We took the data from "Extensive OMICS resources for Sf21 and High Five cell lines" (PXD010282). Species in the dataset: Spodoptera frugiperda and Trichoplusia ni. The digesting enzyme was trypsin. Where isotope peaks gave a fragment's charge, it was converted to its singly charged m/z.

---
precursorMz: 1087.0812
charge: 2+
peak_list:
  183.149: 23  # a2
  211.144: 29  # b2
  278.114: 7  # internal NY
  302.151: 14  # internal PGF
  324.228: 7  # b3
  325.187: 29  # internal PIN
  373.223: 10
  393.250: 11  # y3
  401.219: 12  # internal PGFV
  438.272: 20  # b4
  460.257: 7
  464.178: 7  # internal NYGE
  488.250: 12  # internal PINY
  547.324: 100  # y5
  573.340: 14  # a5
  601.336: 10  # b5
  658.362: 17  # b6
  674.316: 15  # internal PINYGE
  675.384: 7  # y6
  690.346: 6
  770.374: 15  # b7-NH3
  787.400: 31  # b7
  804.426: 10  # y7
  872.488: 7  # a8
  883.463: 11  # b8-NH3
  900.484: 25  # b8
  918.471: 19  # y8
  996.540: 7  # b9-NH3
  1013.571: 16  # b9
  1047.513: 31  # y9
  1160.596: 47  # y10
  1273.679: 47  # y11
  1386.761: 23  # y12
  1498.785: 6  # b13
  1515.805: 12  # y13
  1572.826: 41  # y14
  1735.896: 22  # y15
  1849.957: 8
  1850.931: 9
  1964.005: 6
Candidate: LPINYGEIIIENEQPGFVK (99%)
Modified residues: none
Explained intensity: 94%
Cleavages seen: 14 of 18
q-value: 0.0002
Protein: Uncharacterized protein LOC113495271 (LOC113495271, A0A7E5VN28)
Measured neutral mass: 2172.148 Da